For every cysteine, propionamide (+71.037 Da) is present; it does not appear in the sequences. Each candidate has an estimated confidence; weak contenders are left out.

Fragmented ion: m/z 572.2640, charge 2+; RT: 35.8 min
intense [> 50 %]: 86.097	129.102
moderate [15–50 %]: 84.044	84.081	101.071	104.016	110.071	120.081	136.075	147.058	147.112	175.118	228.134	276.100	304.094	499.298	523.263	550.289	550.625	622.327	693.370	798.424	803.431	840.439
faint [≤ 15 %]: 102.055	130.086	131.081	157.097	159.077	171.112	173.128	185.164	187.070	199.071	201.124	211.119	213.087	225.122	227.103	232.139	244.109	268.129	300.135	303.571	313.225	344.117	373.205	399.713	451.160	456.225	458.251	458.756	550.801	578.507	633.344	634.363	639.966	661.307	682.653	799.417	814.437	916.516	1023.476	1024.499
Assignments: immonium E-H2O 84.04, immonium Q 101.07, immonium E 102.06, immonium F 120.08, immonium Y 136.08, a1 147.06, y1 175.12, int AVG 228.13, a2 276.10, b2 304.09, b3 451.16, y4 523.26, y5 622.33, y6 693.37, y7 840.44
Top hit: CEFAVGYQR (confident, 99%)
Modifications: only the fixed ones
Chemical formula: C50H74N14O15S
Calculated mass: 1142.5179 Da
Mass error: -3.9 ppm
Intensity explained: 31%
Source protein: Leucine--tRNA ligase, cytoplasmic (LARS1, A0A3S5ZPT9)
Residues: 70-78
Protein's organism: Bos taurus
Order taken from the database: C1-E2, G6-Q8

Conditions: organism=Bos taurus. Sample details: strain: German Holstein; material: kidney cortex and medulla; medium: total mixed ration, 15% crude protein. Digestion: trypsin. Run on Q Exactive HF.